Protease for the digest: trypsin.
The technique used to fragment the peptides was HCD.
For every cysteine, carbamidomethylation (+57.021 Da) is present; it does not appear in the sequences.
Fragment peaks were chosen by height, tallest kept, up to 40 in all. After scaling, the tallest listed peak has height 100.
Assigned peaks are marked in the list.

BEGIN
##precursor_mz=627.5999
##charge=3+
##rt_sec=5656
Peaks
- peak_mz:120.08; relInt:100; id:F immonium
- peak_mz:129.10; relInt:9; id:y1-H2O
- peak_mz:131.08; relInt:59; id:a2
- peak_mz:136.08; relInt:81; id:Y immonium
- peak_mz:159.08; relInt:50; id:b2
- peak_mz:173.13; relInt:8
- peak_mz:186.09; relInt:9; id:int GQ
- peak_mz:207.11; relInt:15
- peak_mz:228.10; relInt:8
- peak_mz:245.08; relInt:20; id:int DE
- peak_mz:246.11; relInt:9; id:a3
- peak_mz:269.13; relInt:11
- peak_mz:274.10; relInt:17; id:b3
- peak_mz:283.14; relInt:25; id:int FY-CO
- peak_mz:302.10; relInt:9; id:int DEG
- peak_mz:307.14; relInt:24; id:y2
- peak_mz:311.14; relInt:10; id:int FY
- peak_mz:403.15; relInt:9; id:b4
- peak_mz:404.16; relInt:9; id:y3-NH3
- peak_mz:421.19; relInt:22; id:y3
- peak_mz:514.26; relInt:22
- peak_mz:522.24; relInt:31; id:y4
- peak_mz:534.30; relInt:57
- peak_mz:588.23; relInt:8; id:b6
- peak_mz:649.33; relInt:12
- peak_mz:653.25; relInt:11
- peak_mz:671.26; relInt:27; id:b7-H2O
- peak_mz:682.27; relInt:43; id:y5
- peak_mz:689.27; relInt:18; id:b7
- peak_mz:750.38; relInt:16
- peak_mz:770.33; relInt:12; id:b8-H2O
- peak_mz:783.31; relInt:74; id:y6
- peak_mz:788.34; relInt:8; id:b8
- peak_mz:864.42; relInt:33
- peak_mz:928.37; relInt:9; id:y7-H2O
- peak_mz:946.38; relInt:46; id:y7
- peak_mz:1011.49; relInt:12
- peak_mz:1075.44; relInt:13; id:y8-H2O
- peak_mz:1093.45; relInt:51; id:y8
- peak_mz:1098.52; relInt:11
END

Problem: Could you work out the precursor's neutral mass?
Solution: 1879.778 Da, obtained as 3 × (m/z − 1.00728).

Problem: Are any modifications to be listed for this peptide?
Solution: No reportable modification.

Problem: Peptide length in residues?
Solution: 16 residues in total.

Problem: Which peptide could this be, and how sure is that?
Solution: SADEGQTVFYTCTNCK 99%

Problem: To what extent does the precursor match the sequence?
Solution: The mass error is +3.3 ppm, as the calculated m/z is 627.5978.

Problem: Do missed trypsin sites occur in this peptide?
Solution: Missed sites: 0.